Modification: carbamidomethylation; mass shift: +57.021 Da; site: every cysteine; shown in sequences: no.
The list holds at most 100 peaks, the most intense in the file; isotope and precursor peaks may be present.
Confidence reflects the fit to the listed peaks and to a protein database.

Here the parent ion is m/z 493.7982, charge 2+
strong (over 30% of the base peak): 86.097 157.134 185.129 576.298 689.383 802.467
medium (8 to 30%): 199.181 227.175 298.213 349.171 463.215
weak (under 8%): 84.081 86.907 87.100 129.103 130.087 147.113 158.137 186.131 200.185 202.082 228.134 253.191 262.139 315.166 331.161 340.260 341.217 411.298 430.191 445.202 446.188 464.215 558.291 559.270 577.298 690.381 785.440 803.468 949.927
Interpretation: ALLLLNSDK
ID confidence: 99%
Precursor neutral mass: 985.582 Da
Order taken from the database: A1-L2
Fragment assignments:
- 84.081: immonium K-NH3
- 86.097: immonium L/I
- 87.100: immonium L/I+i
- 129.103: y_1-H2O
- 130.087: y_1-NH3
- 147.113: y_1
- 157.134: a_2
- 158.137: a_2+i
- 185.129: b_2
- 186.131: b_2+i
- 199.181: int(LL-CO)
- 200.185: int(LL-CO)+i
- 202.082: int(NS)
- 227.175: int(LL)
- 228.134: int(LN)
- 262.139: y_2
- 298.213: b_3
- 315.166: int(LNS)
- 331.161: y_3-H2O
- 340.260: int(LLL)
- 341.217: int(LLN)
- 349.171: y_3
- 411.298: b_4
- 430.191: int(LNSD)
- 445.202: y_4-H2O
- 446.188: y_4-NH3
- 463.215: y_4
- 464.215: y_4+i
- 558.291: y_5-H2O
- 559.270: y_5-NH3
- 576.298: y_5
- 577.298: y_5+i
- 689.383: y_6
- 690.381: y_6+i
- 785.440: y_7-NH3
- 802.467: y_7
- 803.468: y_7+i

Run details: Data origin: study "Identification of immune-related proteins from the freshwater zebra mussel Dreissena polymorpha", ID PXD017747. Species sampled: Dreissena polymorpha. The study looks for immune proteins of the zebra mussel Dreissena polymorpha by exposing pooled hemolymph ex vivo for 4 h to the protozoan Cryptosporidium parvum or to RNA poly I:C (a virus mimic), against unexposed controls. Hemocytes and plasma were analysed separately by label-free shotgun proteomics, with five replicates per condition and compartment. The peptides come from proteins digested with trypsin. Instrument | Q Exactive HF.